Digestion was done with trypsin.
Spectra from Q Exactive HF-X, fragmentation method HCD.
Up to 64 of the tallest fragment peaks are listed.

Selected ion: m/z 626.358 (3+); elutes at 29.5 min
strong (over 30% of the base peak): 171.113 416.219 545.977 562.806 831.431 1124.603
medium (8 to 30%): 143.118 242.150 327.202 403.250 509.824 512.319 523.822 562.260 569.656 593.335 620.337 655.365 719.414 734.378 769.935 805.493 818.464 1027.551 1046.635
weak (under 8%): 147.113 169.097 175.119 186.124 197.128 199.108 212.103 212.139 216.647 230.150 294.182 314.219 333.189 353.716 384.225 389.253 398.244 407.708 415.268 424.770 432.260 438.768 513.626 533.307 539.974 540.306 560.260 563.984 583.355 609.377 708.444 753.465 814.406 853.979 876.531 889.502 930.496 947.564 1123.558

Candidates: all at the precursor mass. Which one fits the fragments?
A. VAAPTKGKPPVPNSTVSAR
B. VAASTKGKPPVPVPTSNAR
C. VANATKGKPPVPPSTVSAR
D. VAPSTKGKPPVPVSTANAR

VAAPTKGKPPVPNSTVSAR (A). Matches (b and y ions) = 24 for A, 6 for B, 8 for C and 4 for D.

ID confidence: very strong, 99%
Labelled peaks: 175.119: y1; 333.189: y3; 432.260: y4; 533.307: y5; 620.337: y6; 734.378: y7; 831.431: y8; 416.219: y8^2; 930.496: y9; 1027.551: y10; 1124.603: y11; 562.806: y11^2; 655.365: y13^2; 719.414: y14^2; 769.935: y15^2; 818.464: y16^2; 545.977: y16^3; 853.979: y17^2; 569.656: y17^3; 889.502: y18^2; 593.335: y18^3; 171.113: b2; 242.150: b3; 753.465: b8; 947.564: b10; 1046.635: b11; 523.822: b11^2; 814.406: y8-17; 407.708: y8-17^2; 143.118: a2; 169.097: internal AP; 186.124: internal KG; 197.128: internal PV; 199.108: internal PT; 212.103: internal PN; 212.139: internal TK-18; 230.150: internal TK; 294.182: internal PPV; 314.219: internal KGK; 327.202: internal PTK; 384.225: internal PTKG; 415.268: internal TKGK; 512.319: internal PTKGK